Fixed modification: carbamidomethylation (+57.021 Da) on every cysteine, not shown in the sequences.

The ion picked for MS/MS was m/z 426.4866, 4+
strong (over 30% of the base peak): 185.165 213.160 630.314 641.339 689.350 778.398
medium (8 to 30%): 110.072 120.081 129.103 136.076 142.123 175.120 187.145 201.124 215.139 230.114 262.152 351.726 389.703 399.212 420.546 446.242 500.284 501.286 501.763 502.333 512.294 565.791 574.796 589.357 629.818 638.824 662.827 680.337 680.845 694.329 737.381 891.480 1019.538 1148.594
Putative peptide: LVLTQEQLHQ(deam)LHSR (confident, 99%)
Theoretical neutral mass: 1701.9162 Da
Precursor error: +0.6 ppm
Bond coverage: 12 of 13
Residues the ladder does not order: L1-V2
Identified fragments: 110.07 [immonium H], 175.12 [y1], 185.17 [a2], 187.15 [internal-LT-CO], 213.16 [b2], 215.14 [internal-LT], 230.11 [internal-TQ], 262.15 [y2], 389.70 [y6²⁺], 399.21 [y3], 446.24 [y7²⁺], 501.76 [y8-NH3²⁺], 512.29 [y4], 565.79 [y9-H2O²⁺], 574.80 [y9²⁺], 629.82 [y10-H2O²⁺], 630.31 [y10-NH3²⁺], 638.82 [y10²⁺], 641.34 [y5], 689.35 [y11²⁺], 737.38 [y12-NH3²⁺], 778.40 [y6], 891.48 [y7], 1019.54 [y8], 1148.59 [y9]

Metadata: Taxonomy: Homo sapiens. Enzymatic digestion was performed using trypsin. The method of fragmentation was HCD.